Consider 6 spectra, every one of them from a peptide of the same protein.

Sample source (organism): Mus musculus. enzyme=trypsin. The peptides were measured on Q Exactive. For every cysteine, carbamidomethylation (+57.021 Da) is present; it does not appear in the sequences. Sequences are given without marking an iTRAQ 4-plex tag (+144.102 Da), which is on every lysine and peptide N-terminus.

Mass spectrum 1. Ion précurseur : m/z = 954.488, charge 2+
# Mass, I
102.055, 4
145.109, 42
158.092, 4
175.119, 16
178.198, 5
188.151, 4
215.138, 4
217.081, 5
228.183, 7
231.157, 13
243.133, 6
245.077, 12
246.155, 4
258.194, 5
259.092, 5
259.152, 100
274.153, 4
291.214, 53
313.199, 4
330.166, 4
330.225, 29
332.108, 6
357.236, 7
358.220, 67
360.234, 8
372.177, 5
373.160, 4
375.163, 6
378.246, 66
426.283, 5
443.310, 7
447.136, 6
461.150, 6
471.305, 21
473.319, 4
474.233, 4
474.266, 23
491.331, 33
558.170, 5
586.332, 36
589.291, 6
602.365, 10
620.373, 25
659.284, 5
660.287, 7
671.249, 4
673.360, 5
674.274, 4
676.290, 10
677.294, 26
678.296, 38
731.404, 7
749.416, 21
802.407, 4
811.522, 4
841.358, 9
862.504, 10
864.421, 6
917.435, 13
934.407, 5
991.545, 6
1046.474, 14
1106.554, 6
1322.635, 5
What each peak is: 102.06 = imm(E), 145.11 = tag ion, 215.14 = EI-CO internal, 217.08 = SE internal, 231.16 = a1, 243.13 = EI internal, 245.08 = ED internal, 259.09 = EE internal, 259.15 = b1, 291.21 = y1, 330.17 = ELS internal, 330.23 = a2, 332.11 = DSE internal, 358.22 = b2, 360.23 = y2-H2O, 372.18 = EIE internal, 378.25 = y2, 443.31 = a3, 447.14 = DSED internal, 461.15 = SEDE internal, 471.31 = b3, 473.32 = y3-H2O, 491.33 = y3, 586.33 = b4, 602.37 = y4-H2O, 620.37 = y4, 673.36 = b5, 731.40 = y5-H2O, 749.42 = y5, 802.41 = b6, 862.50 = y6, 917.44 = b7, 991.55 = y7, 1046.47 = b8, 1322.64 = y10
Leading candidate: NVLDSEDEIEELSK, secure

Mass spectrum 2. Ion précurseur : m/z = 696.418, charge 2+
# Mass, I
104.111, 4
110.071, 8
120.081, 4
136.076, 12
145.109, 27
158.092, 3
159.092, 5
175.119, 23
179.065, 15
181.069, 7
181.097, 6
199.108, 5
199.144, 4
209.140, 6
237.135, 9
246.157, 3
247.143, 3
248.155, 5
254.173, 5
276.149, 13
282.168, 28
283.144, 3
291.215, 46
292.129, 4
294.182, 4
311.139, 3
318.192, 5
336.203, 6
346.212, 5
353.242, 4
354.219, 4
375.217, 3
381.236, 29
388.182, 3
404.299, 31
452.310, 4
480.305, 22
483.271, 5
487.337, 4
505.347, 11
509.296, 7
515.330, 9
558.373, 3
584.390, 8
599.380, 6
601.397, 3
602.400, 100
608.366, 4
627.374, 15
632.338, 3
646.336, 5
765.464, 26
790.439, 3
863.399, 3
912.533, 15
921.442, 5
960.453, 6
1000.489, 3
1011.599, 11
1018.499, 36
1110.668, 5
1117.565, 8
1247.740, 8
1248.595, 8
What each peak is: 110.07 = imm(H), 120.08 = imm(F), 136.08 = imm(Y), 145.11 = tag ion, 181.10 = PT-H2O internal, 199.11 = PT internal, 199.14 = VV internal, 247.14 = VF internal, 254.17 = a1, 282.17 = b1, 283.14 = FY-CO internal, 291.22 = y1, 311.14 = FY internal, 346.21 = VVF internal, 353.24 = a2, 381.24 = b2, 404.30 = y2, 452.31 = a3, 480.31 = b3, 487.34 = y3-H2O, 505.35 = y3, 584.39 = y4-H2O, 599.38 = a4, 602.40 = y4, 627.37 = b4, 765.46 = y5, 790.44 = b5, 912.53 = y6, 1011.60 = y7, 1110.67 = y8
Leading candidate: HVVFYPTLK, secure

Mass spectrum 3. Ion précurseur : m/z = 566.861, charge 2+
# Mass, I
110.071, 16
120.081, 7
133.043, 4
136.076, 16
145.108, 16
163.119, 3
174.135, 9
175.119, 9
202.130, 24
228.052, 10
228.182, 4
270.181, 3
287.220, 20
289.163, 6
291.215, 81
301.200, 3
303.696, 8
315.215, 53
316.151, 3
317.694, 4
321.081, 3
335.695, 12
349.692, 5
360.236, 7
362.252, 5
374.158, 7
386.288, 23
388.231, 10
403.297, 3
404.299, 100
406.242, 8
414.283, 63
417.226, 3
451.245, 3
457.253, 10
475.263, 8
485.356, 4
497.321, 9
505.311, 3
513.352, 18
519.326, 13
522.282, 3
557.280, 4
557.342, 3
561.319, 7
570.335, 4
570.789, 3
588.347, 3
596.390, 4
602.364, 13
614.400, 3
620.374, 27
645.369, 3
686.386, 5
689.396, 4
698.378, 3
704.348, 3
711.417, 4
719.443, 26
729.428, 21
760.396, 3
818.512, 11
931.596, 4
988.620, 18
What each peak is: 145.11 = tag ion, 174.14 = a1, 202.13 = b1, 287.22 = a2, 291.22 = y1, 315.22 = b2, 316.15 = VTD internal, 386.29 = a3, 404.30 = y2, 414.28 = b3, 485.36 = a4, 513.35 = b4, 519.33 = y3, 596.39 = b5-H2O, 602.36 = y4-H2O, 614.40 = b5, 620.37 = y4, 711.42 = b6-H2O, 719.44 = y5, 729.43 = b6, 818.51 = y6, 931.60 = y7
Leading candidate: GLVVTDIK, secure

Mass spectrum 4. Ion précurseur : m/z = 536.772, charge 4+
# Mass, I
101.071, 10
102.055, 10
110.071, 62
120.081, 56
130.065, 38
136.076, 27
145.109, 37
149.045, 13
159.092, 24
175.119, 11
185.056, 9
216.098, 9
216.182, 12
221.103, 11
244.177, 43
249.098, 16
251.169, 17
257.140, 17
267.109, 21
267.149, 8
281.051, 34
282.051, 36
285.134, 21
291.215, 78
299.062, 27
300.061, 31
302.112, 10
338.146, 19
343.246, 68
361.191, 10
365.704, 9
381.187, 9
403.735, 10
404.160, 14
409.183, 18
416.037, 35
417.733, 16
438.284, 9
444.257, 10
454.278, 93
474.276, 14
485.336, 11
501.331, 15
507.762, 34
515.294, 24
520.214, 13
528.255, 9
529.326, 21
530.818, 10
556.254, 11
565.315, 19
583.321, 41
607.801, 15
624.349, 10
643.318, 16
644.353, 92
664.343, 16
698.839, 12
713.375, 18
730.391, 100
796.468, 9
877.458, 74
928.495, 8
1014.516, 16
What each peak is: 101.07 = imm(Q), 102.06 = imm(E), 110.07 = imm(H), 120.08 = imm(F), 136.08 = imm(Y), 145.11 = tag ion, 159.09 = imm(W), 216.10 = SQ internal, 216.18 = a1, 244.18 = b1, 249.10 = EH-H2O internal, 257.14 = HF-CO internal, 267.11 = EH internal, 285.13 = HF internal, 291.22 = y1, 302.11 = WD internal, 338.15 = AEH internal, 343.25 = b2, 409.18 = AAEH internal, 454.28 = y2, 501.33 = a3, 507.76 = y6++, 529.33 = b3, 565.32 = y3-H2O, 583.32 = y3, 607.80 = y8++, 643.32 = y9++, 644.35 = b4, 698.84 = b11-H2O++, 713.38 = b5-H2O, 730.39 = y4, 877.46 = y5, 1014.52 = y6
Leading candidate: VVWDSQAAEHFFEYK, secure

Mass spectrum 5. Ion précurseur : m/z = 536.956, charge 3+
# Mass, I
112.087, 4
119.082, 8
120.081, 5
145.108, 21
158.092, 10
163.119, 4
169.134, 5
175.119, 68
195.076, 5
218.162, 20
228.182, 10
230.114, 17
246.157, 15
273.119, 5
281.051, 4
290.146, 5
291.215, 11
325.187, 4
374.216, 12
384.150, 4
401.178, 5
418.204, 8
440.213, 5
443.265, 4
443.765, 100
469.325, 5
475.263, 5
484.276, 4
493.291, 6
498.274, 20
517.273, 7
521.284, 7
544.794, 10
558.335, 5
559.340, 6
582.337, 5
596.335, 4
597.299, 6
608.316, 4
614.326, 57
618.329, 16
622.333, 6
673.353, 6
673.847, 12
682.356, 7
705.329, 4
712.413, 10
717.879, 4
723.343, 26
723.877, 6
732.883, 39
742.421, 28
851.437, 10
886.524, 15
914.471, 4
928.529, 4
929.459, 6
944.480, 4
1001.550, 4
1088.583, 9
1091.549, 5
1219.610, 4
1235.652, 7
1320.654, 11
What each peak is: 112.09 = imm(R-NH3), 120.08 = imm(F), 145.11 = tag ion, 158.09 = y1-NH3, 175.12 = y1, 218.16 = a1, 246.16 = b1, 273.12 = y2-NH3, 290.15 = y2, 325.19 = PVQ internal, 374.22 = b2, 401.18 = y3-NH3, 418.20 = y3, 440.21 = PVQD internal, 443.77 = y6++, 469.33 = KPV internal, 475.26 = SDK internal, 493.29 = a3, 498.27 = b6++, 517.27 = y4, 521.28 = b3, 544.79 = y8++, 596.34 = b8++, 597.30 = y5-NH3, 608.32 = b4, 614.33 = y5, 618.33 = y9++, 622.33 = FSDK internal, 673.35 = y10-H2O++, 673.85 = y10-NH3++, 682.36 = y10++, 705.33 = b5-H2O, 717.88 = b10++, 723.34 = b5, 886.52 = y6, 1001.55 = y7, 1088.58 = y8, 1235.65 = y9
Leading candidate: TQFSDKPVQDR, secure

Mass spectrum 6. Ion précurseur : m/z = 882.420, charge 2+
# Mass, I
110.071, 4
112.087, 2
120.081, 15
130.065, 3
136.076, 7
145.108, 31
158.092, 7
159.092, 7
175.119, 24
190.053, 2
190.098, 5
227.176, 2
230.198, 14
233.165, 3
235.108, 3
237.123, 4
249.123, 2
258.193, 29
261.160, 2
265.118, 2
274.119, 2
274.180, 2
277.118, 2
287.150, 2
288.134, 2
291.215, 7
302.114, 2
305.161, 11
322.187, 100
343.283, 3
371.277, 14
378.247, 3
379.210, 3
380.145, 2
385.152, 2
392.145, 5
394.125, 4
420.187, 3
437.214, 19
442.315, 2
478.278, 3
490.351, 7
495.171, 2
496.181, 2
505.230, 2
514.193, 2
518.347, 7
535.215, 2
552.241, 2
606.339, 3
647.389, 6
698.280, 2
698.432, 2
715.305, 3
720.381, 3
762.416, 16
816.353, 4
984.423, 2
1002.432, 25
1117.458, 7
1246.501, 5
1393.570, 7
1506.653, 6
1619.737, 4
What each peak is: 112.09 = imm(R-NH3), 120.08 = imm(F), 136.08 = imm(Y), 145.11 = tag ion, 158.09 = y1-NH3, 159.09 = imm(W), 175.12 = y1, 230.20 = a1, 233.17 = LF-CO internal, 237.12 = TY-CO internal, 249.12 = FE-CO internal, 258.19 = b1, 261.16 = LF internal, 265.12 = TY internal, 274.12 = DW-CO internal, 277.12 = FE internal, 288.13 = WT internal, 302.11 = DW internal, 305.16 = y2-NH3, 322.19 = y2, 343.28 = a2, 371.28 = b2, 380.15 = TYD internal, 392.15 = FED internal, 394.13 = YDD internal, 420.19 = y3-NH3, 437.21 = y3, 490.35 = a3, 495.17 = TYDD internal, 505.23 = LFED internal, 518.35 = b3, 535.22 = y4-NH3, 552.24 = y4, 647.39 = b4, 698.28 = y5-NH3, 715.31 = y5, 762.42 = b5, 816.35 = y6, 984.42 = y7-H2O, 1002.43 = y7, 1117.46 = y8, 1246.50 = y9, 1393.57 = y10, 1506.65 = y11
Leading candidate: LLFEDWTYDDFR, secure

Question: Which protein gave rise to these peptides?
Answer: Chitinase domain-containing protein 1 (Chid1, Q922Q9).

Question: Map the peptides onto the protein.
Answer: TQFSDKPVQDR (38-48), GLVVTDIK (49-56), LLFEDWTYDDFR (150-161), NVLDSEDEIEELSK (162-175), VVWDSQAAEHFFEYK (332-346), HVVFYPTLK (353-361).

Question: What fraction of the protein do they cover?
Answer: Coverage: 69 of 393 residues, 18%.